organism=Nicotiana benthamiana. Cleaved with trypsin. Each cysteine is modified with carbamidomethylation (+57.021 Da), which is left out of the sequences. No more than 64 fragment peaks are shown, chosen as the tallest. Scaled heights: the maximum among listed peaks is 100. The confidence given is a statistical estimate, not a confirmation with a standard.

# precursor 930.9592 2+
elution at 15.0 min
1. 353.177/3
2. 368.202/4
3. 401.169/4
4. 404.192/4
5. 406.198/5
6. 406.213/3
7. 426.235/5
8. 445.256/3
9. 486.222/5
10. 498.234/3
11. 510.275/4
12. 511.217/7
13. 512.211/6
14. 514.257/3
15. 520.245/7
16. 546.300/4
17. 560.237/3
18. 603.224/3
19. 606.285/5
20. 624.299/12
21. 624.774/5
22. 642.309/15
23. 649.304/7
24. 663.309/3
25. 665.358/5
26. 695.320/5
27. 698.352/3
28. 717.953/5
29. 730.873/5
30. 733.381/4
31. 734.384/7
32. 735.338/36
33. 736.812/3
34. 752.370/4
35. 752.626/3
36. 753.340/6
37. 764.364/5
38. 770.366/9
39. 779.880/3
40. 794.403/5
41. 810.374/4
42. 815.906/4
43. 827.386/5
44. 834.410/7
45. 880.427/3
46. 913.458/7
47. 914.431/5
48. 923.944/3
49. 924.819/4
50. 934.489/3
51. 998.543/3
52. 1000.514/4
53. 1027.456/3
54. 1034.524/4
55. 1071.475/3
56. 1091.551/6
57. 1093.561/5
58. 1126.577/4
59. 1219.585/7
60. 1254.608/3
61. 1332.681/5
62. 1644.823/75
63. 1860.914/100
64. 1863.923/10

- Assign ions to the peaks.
  406.198 = y4, 520.245 = y5 +N, 735.338 = y7 +SQ, 834.410 = y8 +V, 1034.524 = y10 +SI, 1091.551 = y11 +G, 1219.585 = y12 +Q, 1332.681 = y13 +L, 730.873 = y14++ +Q, 1644.823 = y16 +PS, 401.169 = b4, 642.309 = b6 +QL, 770.366 = b7 +Q, 827.386 = b8 +G, 914.431 = b9 +S, 1126.577 = b11 +IV, 511.217 = b5-H2O, 624.299 = b6-H2O, 752.370 = b7-H2O, 753.340 = b7-NH3, 810.374 = b8-NH3, 1860.914 = prec, 426.235 = internal PSQL

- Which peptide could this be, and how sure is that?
  ESPSQLQGSIVSQNSSGR
Confidence: secure

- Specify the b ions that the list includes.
  b4, b6, b7, b8, b9 and b11.